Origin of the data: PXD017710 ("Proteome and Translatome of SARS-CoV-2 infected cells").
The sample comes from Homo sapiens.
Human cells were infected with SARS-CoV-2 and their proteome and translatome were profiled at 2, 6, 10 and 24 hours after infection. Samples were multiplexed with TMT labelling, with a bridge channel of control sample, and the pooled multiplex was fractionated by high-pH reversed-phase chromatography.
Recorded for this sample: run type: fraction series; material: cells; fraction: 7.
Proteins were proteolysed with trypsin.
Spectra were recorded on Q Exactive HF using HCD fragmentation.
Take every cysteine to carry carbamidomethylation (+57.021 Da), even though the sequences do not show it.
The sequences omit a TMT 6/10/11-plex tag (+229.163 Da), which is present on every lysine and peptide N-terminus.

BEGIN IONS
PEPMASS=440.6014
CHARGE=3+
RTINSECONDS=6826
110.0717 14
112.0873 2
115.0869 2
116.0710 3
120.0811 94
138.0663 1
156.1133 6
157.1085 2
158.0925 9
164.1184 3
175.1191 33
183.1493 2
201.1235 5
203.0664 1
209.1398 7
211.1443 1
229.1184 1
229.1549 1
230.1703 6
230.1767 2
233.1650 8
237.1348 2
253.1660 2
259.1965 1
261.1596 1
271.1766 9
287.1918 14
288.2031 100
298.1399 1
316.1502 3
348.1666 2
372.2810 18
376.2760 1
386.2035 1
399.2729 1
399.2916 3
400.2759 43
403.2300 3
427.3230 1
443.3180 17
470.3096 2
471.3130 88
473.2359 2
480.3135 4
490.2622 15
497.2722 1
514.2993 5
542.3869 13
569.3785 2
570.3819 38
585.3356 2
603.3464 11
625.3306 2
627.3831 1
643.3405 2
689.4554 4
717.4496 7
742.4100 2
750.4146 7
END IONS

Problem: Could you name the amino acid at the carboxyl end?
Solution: Arginine, i.e. R.

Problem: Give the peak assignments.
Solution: 175.1191 y1 +R; 288.2031 y2 +I; 403.2300 y3 +D; 490.2622 y4 +S; 603.3464 y5 +I; 750.4146 y6 +F; 287.1918 b1 +G; 400.2759 b2 +L; 471.3130 b3 +A; 570.3819 b4 +V; 717.4496 b5 +F; 157.1085 y1-H2O; 158.0925 y1-NH3; 271.1766 y2-NH3; 386.2035 y3-NH3; 473.2359 y4-NH3; 585.3356 y5-H2O; 259.1965 a1; 372.2810 a2; 443.3180 a3; 542.3869 a4; 689.4554 a5; 201.1235 int(IS); 203.0664 int(SD); 229.1184 int(DI); 233.1650 int(FI-CO); 261.1596 int(FI); 298.1399 int(ISD-H2O); 316.1502 int(ISD); 112.0873 R-NH3 immonium; 120.0811 F immonium; 230.1703 whole tag

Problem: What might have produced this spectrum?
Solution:
1. GLAVFISDIR	0.99

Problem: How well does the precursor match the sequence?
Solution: Theoretical m/z 440.6010; mass error +0.9 ppm.

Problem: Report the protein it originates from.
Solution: AP-2 complex subunit alpha-1 (AP2A1, O95782), residues 12 to 21; it is shared, with other genes numbering 1.